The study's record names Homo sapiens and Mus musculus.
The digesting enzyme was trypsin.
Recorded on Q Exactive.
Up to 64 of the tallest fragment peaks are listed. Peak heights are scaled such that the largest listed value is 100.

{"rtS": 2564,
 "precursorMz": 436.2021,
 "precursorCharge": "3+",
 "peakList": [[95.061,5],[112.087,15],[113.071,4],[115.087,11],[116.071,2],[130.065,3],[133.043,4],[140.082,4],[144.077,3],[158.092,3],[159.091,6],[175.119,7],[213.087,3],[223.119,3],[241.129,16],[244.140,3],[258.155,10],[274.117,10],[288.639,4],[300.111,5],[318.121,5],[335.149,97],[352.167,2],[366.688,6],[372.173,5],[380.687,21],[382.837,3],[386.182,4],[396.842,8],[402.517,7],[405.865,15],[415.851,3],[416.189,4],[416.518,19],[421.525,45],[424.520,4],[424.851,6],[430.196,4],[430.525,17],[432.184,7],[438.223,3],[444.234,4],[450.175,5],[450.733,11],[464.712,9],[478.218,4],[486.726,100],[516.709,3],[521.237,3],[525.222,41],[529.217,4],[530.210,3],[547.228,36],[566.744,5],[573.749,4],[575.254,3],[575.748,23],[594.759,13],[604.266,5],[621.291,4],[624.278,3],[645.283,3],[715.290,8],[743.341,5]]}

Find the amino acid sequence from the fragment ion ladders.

The precursor has m/z 436.2021 and charge 3+, which gives a neutral mass of 1305.584 Da.

Stepping through the y ions from the C-terminus, beginning from water plus a proton (19.018):
y1 175.119: +156.101 = R
y2 335.149: +160.030 = C(+57.02)
y3 450.175: +115.026 = D
y4 547.228: +97.053 = P
From the final y ion to the whole peptide (MH+): 759.36 = a gap (residues unknown)

Start at 1.007 (a proton) and follow the b series from the N-terminus:
b2 258.155: +257.148 = a gap that may be E + K, or R + T (this step gives no order)
b3 444.234: +186.079 = W
b4 604.266: +160.032 = C(+57.02)

The complement of y 547.228 lies 156.11 from b 604.266: R

So far the sequence reads <257.148>WC(+57.02)RPDC(+57.02)R, with masses in place of the unread parts.

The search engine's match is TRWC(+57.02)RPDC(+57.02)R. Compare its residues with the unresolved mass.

TR weighs 257.149, for the gap of 257.148.
Peptide mass: 1305.582 Da (calculated).

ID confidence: 99%
Interpreted peaks: immonium R-NH3 at 112.087, immonium C(cam) at 133.043, y1-NH3+ at 158.092, immonium W at 159.091, y1+ at 175.119, int. PD at 213.087, b2-NH3+ at 241.129, b2+ at 258.155, y4++ at 274.117, y2-NH3+ at 318.121, y2+ at 335.149, y5++ at 352.167, b5-NH3++ at 372.173, b5++ at 380.687, y8+++ at 402.517, prec-H2O+++ at 430.196, prec-NH3+++ at 430.525, y6++ at 432.184, b3+ at 444.234, y3+ at 450.175, b7++ at 486.726, y7-NH3++ at 516.709, y7++ at 525.222, y4-H2O+ at 529.217, y4+ at 547.228, b8++ at 566.744, y8-NH3++ at 594.759, b4+ at 604.266, b5-NH3+ at 743.341